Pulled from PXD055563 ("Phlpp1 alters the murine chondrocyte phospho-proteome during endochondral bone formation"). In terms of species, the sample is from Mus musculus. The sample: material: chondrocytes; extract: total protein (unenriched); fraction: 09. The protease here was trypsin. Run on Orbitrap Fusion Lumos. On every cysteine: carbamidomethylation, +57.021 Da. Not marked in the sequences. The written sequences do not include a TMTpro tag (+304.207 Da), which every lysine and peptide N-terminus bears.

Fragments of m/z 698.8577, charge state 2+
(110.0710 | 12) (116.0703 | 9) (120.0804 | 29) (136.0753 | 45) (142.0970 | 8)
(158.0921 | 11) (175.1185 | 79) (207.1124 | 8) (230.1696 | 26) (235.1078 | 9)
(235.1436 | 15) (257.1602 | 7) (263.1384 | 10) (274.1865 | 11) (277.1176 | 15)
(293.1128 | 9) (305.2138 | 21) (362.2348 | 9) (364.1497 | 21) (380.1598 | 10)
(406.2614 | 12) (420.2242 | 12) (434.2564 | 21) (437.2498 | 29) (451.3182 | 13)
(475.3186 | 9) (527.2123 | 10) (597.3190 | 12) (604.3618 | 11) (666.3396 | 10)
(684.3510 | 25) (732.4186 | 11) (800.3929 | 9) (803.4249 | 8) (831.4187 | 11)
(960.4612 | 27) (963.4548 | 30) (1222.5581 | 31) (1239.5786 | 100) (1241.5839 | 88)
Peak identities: {"175.12": "y1", "274.19": "y2", "437.25": "y3", "800.39": "y6", "963.45": "y7", "434.26": "b1", "597.32": "b2", "684.35": "b3", "831.42": "b4", "960.46": "b5", "158.09": "y1-NH3", "257.16": "y2-NH3", "420.22": "y3-NH3", "666.34": "b3-H2O", "406.26": "a1", "803.42": "a4", "207.11": "int(SF-CO)", "235.11": "int(SF)", "235.14": "int(YV-CO)", "263.14": "int(YV)", "277.12": "int(FE)", "293.11": "int(EY)", "364.15": "int(SFE)", "527.21": "int(YSFE)", "120.08": "immonium F", "136.08": "immonium Y", "305.21": "cleaved tag"}
Peptide: EYSFEYVR (firm, 99%)
Modified residues: only the fixed ones | Formula: C59[13C]7H94N12[15N]2O19 | Precursor error: +0.9 ppm | Matched intensity: 60% | From protein: Volume-regulated anion channel subunit LRRC8C (Lrrc8c, Q8R502) | Position in protein: 348-355 | Taxon: Mus musculus | Order not shown by the fragments: none